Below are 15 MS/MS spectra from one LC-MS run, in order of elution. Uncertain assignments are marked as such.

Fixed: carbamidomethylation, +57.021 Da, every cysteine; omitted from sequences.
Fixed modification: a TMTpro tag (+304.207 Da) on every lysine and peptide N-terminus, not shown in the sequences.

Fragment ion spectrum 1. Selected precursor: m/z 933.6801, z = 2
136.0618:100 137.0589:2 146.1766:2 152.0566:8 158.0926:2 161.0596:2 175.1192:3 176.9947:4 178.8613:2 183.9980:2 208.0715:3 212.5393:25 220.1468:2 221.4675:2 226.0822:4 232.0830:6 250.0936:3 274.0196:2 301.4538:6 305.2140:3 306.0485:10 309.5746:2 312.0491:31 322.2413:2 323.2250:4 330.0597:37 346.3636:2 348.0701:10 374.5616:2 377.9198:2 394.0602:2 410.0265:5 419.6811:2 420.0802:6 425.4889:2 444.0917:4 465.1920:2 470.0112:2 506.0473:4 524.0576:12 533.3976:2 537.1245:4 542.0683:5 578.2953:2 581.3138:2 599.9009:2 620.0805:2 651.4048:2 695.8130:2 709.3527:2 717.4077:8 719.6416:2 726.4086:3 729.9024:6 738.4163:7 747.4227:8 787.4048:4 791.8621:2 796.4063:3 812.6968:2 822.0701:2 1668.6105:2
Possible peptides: unidentified

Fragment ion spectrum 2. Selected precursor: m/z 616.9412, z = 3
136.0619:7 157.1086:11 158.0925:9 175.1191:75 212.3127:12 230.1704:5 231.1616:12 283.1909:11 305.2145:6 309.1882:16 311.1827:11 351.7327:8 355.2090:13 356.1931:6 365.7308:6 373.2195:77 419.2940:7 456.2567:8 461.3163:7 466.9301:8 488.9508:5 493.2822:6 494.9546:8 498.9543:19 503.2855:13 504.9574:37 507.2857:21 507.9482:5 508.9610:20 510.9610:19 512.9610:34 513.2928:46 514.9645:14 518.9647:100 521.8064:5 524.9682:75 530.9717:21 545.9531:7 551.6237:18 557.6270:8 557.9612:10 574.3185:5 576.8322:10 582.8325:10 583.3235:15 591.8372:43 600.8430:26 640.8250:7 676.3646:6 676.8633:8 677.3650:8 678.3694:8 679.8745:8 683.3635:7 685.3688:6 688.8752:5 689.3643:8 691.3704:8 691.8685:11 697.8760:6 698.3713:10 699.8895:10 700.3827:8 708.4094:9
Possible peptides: none found

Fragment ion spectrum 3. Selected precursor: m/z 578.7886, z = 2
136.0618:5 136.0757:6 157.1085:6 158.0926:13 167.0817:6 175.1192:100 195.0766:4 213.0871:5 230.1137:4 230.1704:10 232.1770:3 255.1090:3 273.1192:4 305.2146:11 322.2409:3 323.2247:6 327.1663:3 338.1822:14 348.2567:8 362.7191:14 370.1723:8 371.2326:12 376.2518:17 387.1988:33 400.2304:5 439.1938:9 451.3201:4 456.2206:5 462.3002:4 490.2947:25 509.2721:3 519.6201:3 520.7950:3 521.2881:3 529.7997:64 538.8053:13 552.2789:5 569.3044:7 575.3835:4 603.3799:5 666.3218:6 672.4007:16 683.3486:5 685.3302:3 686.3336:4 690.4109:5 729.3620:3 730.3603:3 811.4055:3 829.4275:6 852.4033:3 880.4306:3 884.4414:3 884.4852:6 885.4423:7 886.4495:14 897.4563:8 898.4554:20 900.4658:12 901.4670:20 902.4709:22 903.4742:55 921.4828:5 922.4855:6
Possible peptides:
1. ANLS[+79.9663]PDR, 0.55
Matched peaks: 175.1192 = y1, 529.7997 = precursor-H3PO4^2+, 387.1988 = y3, 490.2947 = b2, 376.2518 = b1, 672.4007 = b4-H3PO4, 158.0926 = y1-NH3, 305.2146 = tag ion, 370.1723 = y3-NH3, 348.2567 = a1, 569.3044 = y5-H3PO4, 157.1085 = y1-H2O, 884.4852 = b6-H3PO4, 603.3799 = b3, 213.0871 = internal PD, 683.3486 = y6-H3PO4, 456.2206 = y4-H3PO4, 273.1192 = y2-NH3, 462.3002 = a2, 575.3835 = a3

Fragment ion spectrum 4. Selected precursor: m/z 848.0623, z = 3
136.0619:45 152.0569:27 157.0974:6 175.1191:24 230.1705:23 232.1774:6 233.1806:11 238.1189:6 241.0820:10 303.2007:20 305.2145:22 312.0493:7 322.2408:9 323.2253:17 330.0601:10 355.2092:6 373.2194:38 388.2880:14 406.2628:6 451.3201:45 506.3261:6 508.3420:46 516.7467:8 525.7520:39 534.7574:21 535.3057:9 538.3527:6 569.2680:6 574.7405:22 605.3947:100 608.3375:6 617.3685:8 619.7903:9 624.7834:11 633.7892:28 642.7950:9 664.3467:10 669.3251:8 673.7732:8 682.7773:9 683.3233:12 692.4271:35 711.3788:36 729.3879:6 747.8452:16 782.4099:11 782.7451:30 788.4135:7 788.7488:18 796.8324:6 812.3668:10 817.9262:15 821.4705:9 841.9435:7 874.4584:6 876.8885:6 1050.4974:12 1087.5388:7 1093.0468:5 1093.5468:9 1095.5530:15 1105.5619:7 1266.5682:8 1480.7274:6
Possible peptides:
1. SRS[+79.9663]TCGDSEVEEESPGK, 0.55
2. S[+79.9663]RSTCGDSEVEEESPGK, 0.30
3. SRST[+79.9663]CGDSEVEEESPGK, 0.15
The site of the modification is ambiguous.
Species: Mus musculus
Matched peaks, assuming the first: 605.3947 = y3, 508.3420 = y2, 451.3201 = y1, 525.7520 = b7-H3PO4^2+, 692.4271 = y4, 633.7892 = b9-H3PO4^2+, 574.7405 = b7^2+, 305.2145 = tag ion, 303.2007 = y3^2+, 747.8452 = b11-H3PO4^2+, 1050.4974 = b7-H3PO4, 683.3233 = b10-H3PO4^2+, 812.3668 = b12-H3PO4^2+, 821.4705 = y5, 682.7773 = b9^2+, 1266.5682 = b9-H3PO4, 617.3685 = b3-H3PO4, 673.7732 = b9-H2O^2+, 569.2680 = b8-H3PO4^2+, 796.8324 = b11^2+, 876.8885 = b13-H3PO4^2+

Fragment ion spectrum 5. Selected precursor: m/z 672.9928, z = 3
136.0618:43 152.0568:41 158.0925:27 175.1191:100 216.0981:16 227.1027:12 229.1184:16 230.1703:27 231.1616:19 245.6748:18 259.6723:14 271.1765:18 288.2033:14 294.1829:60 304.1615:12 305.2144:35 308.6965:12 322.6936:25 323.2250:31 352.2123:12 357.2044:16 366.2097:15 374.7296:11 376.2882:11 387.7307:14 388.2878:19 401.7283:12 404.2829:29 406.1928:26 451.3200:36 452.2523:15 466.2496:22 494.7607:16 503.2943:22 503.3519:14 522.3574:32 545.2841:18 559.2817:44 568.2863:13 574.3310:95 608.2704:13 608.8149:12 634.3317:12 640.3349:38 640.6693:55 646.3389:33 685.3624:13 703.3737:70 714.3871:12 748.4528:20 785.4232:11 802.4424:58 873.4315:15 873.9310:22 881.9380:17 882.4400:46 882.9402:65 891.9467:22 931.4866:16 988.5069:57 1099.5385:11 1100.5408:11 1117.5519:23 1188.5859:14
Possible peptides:
1. RGS[+79.9663]GSAEGEVEASQLR, 0.98
Molecular formula: C72[13C]7H135N24[15N]2O33P; Backbone bonds with an ion: 12 of 15; Species: Mus musculus; Residues the ladder does not order: S3-S5, S13-Q14
Matched peaks: 175.1191 = y1, 574.3310 = y5, 703.3737 = y6, 294.1829 = b3-H3PO4^2+, 802.4424 = y7, 988.5069 = y9, 640.6693 = precursor-H3PO4^3+ M+1, 559.2817 = y10^2+, 640.3349 = precursor-H3PO4^3+, 305.2144 = tag ion, 158.0925 = y1-NH3, 406.1928 = b5-H2O^2+, 322.6936 = b4-H3PO4^2+, 1117.5519 = y10, 466.2496 = y8^2+, 503.2943 = y4, 231.1616 = b1^2+, 271.1765 = y2-NH3, 494.7607 = y9^2+, 931.4866 = y8, 216.0981 = internal SQ, 229.1184 = internal EV, 366.2097 = b5-H3PO4^2+, 1188.5859 = y11, 259.6723 = b2^2+, 288.2033 = y2, 685.3624 = y6-H2O, 608.2704 = b9^2+, 608.8149 = b10-H3PO4^2+, 401.7283 = y7^2+, 1100.5408 = y10-H2O M+1, 1099.5385 = y10-H2O, 785.4232 = y7-NH3

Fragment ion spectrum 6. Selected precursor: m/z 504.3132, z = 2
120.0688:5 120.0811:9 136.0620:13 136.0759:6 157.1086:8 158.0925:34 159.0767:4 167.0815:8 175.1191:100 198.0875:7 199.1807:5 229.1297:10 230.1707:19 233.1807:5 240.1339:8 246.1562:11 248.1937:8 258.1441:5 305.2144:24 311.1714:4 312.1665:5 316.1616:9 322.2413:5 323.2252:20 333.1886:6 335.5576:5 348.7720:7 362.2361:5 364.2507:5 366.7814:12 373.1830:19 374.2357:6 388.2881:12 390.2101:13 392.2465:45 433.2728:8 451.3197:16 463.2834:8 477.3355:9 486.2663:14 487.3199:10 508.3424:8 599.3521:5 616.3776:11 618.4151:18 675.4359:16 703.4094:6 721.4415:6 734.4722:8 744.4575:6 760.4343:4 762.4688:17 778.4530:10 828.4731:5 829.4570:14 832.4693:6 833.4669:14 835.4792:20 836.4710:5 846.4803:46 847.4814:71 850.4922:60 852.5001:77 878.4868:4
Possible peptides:
1. SIIGSAR, 0.70
Matched peaks: 175.1191 = y1, 392.2465 = b1, 158.0925 = y1-NH3, 305.2144 = tag ion, 373.1830 = y4-NH3, 618.4151 = b3, 762.4688 = b5, 675.4359 = b4, 486.2663 = y5-NH3, 390.2101 = y4, 246.1562 = y2, 616.3776 = y6, 487.3199 = b2-H2O, 229.1297 = y2-NH3, 477.3355 = a2, 316.1616 = y3-NH3, 157.1086 = y1-H2O, 734.4722 = a5, 240.1339 = internal IGS-H2O, 333.1886 = y3, 744.4575 = b5-H2O, 599.3521 = y6-NH3, 364.2507 = a1, 258.1441 = internal IGS

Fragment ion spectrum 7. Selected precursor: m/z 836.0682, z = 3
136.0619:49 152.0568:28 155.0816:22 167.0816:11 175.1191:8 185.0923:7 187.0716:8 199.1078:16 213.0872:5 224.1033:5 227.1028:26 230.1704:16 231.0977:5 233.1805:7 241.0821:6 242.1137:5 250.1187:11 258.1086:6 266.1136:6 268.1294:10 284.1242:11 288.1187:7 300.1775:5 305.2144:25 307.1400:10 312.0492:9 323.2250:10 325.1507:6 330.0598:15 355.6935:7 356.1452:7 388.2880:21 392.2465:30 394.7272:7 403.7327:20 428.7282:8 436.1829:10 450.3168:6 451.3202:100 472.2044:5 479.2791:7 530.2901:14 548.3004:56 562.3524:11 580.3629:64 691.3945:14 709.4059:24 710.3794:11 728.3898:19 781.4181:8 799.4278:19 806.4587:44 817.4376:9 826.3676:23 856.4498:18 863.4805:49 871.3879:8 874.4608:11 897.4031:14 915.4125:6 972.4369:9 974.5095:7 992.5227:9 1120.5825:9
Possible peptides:
1. SSS[+79.9663]PTAGPSTEGAEGPEEK, 0.98
Molecular formula: C89[13C]14H167N22[15N]4O43P; Backbone bonds with an ion: 11 of 18; Species: Mus musculus; Residues the ladder does not order: S3-A6, P8-E11, G12-A13
Matched peaks: 451.3202 = y1, 580.3629 = y2, 548.3004 = b3-H3PO4, 863.4805 = y5, 806.4587 = y4, 392.2465 = b1, 227.1028 = internal PE, 305.2144 = tag ion, 709.4059 = y3, 826.3676 = b5-H2O, 155.0816 = internal GP, 403.7327 = y4^2+, 199.1078 = internal PT, 897.4031 = b6-H2O, 691.3945 = y3-H2O, 874.4608 = b7-H3PO4, 284.1242 = internal EGP, 562.3524 = y2-H2O, 167.0816 = internal PS-H2O, 992.5227 = y6, 972.4369 = b7, 817.4376 = b6-H3PO4, 1120.5825 = y8, 187.0716 = internal EG, 479.2791 = b2, 356.1452 = internal PEE, 288.1187 = internal TEG, 394.7272 = y4-H2O^2+, 974.5095 = y6-H2O, 185.0923 = internal PS, 258.1086 = internal EGA, 915.4125 = b6, 266.1136 = internal EGP-H2O, 231.0977 = internal TE, 242.1137 = internal GPS, 472.2044 = internal PSTEG, 224.1033 = internal GPS-H2O, 213.0872 = internal TE-H2O

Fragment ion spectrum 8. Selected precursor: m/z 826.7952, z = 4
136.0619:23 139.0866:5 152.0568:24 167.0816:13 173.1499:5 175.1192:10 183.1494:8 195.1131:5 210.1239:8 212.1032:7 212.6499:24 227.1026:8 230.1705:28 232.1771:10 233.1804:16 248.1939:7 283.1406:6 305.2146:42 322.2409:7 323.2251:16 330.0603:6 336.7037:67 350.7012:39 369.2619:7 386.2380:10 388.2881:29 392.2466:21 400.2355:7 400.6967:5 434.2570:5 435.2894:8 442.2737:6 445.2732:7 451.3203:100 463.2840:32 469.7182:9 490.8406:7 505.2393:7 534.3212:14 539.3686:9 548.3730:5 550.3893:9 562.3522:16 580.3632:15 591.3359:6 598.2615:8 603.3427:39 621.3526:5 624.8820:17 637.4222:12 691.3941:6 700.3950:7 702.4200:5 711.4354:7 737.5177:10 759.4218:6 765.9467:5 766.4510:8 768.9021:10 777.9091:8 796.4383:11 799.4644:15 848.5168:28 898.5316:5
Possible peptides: none found

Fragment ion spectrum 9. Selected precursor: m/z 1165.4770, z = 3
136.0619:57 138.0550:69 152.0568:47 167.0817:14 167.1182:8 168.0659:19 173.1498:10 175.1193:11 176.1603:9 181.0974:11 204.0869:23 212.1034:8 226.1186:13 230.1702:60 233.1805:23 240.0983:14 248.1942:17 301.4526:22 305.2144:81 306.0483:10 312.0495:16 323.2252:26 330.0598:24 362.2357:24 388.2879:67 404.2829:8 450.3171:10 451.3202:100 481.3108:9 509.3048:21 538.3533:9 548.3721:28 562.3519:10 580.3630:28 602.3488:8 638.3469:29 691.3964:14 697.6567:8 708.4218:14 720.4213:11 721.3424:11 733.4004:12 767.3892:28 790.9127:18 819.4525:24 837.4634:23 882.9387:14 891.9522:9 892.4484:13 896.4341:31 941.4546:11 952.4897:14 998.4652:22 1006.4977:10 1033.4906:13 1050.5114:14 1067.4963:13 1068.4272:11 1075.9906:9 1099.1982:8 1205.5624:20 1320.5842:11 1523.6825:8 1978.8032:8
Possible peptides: not identified

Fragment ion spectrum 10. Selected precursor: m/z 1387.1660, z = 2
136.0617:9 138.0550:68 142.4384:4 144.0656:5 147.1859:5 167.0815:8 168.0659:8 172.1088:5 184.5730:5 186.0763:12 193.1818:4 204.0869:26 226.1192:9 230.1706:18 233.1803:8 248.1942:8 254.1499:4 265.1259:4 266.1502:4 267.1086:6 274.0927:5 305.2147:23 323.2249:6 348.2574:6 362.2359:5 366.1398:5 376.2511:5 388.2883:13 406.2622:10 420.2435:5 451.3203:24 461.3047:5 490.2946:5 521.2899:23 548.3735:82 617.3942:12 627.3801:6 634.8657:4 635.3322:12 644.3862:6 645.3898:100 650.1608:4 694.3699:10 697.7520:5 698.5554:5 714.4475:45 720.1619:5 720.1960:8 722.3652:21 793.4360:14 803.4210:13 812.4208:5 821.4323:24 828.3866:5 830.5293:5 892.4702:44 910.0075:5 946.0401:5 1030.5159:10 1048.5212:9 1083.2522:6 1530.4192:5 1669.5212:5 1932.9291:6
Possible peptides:
1. TDNSVASS[+79.9663]PSSAISTATPS[+79.9663]PK, 0.45
2. TDNSVAS[+79.9663]SPSSAISTATPS[+79.9663]PK, 0.15
3. TDNSVASSPSSAISTAT[+79.9663]PS[+79.9663]PK, 0.15
4. TDNSVASSPSSAIS[+79.9663]TATPS[+79.9663]PK, 0.05
The site of the modification is ambiguous.
Species: Mus musculus
Matched peaks, assuming the first: 548.3735 = y2, 714.4475 = y4-H3PO4, 892.4702 = b6, 821.4323 = b5, 451.3203 = y1, 305.2147 = tag ion, 521.2899 = b2, 722.3652 = b4, 793.4360 = a5, 803.4210 = b5-H2O, 635.3322 = b3, 617.3942 = y3-H3PO4, 694.3699 = a4, 406.2622 = b1, 1048.5212 = b8-H3PO4, 812.4208 = y4

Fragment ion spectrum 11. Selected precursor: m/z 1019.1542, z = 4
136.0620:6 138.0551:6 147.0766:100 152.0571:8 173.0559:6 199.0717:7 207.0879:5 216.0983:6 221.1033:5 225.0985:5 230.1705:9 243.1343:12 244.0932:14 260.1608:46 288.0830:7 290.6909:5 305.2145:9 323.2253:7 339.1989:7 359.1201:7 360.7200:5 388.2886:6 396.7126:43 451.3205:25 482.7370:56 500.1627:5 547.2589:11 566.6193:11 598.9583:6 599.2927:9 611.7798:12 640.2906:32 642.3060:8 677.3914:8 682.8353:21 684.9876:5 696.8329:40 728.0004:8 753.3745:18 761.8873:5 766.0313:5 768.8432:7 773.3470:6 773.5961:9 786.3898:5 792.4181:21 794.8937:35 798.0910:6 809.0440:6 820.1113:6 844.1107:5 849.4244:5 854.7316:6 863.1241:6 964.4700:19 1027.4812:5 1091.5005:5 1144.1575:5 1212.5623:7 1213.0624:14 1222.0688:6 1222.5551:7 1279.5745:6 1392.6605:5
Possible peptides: no confident match

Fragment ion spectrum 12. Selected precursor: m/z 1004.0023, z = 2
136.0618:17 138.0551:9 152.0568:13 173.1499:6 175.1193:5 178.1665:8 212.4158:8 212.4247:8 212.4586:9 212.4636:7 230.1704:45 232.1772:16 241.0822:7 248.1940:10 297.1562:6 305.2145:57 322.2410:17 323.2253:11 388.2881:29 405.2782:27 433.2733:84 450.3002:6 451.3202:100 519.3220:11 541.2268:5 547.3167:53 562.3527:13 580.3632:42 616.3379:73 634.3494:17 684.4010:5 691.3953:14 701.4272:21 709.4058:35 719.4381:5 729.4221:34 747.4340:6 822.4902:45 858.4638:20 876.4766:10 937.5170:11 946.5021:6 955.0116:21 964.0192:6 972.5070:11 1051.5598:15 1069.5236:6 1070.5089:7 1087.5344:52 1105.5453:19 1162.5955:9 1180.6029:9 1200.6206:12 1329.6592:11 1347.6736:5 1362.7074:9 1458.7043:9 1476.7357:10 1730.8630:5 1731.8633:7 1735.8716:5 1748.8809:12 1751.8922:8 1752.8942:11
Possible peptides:
1. AS[+79.9663]NGIENDEIEK, 0.65
2. AS[+79.9663]NGIENDEEIK, 0.10
The order of two neighbouring residues is in doubt.
Matched peaks, assuming the first: 451.3202 = y1, 616.3379 = b4-H3PO4, 305.2145 = tag ion, 1087.5344 = b8-H3PO4, 822.4902 = y4, 580.3632 = y2, 729.4221 = b5-H3PO4, 955.0116 = precursor-H3PO4^2+, 858.4638 = b6-H3PO4, 1051.5598 = y6, 562.3527 = y2-H2O, 972.5070 = b7-H3PO4, 937.5170 = y5, 1329.6592 = b10-H3PO4, 1180.6029 = y7, 1458.7043 = b11-H3PO4, 1162.5955 = y7-H2O

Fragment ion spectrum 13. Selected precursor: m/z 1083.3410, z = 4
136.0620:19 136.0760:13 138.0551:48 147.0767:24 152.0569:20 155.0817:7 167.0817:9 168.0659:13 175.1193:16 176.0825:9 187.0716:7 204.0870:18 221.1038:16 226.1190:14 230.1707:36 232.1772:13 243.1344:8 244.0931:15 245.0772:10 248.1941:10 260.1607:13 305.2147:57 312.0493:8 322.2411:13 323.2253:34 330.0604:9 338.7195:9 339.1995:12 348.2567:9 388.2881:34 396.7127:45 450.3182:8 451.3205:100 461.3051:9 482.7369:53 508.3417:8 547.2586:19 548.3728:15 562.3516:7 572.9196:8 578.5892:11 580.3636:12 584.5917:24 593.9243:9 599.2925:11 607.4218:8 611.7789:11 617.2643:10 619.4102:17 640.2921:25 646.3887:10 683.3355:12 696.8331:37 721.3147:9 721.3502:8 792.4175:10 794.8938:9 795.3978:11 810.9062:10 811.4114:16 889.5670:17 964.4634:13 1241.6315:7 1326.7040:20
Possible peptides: none found

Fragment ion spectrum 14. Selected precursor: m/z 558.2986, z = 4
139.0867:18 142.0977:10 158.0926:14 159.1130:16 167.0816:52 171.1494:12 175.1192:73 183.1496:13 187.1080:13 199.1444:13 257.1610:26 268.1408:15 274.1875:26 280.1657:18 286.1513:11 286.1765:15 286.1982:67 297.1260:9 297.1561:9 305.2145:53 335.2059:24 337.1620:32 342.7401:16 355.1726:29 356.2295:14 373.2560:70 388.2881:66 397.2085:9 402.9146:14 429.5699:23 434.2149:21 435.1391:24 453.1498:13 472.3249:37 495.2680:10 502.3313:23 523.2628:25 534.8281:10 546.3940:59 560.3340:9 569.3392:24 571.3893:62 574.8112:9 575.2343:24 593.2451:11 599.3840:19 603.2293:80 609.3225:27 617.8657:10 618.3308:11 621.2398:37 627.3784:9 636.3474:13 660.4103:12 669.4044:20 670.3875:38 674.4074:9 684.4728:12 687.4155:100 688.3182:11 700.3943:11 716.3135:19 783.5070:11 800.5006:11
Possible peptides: unidentified

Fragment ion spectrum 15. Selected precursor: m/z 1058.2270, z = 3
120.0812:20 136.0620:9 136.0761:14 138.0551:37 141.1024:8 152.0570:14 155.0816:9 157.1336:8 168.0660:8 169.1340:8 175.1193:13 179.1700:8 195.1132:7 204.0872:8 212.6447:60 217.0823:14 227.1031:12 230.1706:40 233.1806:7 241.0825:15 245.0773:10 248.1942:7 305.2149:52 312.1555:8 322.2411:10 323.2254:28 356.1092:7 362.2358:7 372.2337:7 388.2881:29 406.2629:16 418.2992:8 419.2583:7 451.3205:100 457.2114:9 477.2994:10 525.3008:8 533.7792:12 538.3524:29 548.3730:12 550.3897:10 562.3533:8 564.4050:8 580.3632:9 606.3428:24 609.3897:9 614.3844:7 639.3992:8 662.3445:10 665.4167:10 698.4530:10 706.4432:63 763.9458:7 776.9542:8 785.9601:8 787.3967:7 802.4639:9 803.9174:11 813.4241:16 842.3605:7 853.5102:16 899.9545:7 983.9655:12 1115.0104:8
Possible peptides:
1. TAEPVKS[+79.9663]PTS[+79.9663]PTQNLFPASK, 0.60
2. TAEPVKSPT[+79.9663]S[+79.9663]PTQNLFPASK, 0.10
3. TAEPVKS[+79.9663]PTSPT[+79.9663]QNLFPASK, 0.10
4. TAEPVKSPTS[+79.9663]PT[+79.9663]QNLFPASK, 0.10
The site of the modification is ambiguous.
Species: Mus musculus
Matched peaks, assuming the first: 451.3205 = y1, 706.4432 = y4, 305.2149 = tag ion, 538.3524 = y2, 606.3428 = b3, 120.0812 = imm(F), 853.5102 = y5, 406.2629 = b1, 477.2994 = b2, 802.4639 = b5, 609.3897 = y3, 787.3967 = y11^2+

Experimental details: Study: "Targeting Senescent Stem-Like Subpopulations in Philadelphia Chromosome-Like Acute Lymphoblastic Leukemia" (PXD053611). The biological source of the sample is Mus musculus. Digestion protease: trypsin. Note that the data were acquired on Q Exactive HF with HCD fragmentation.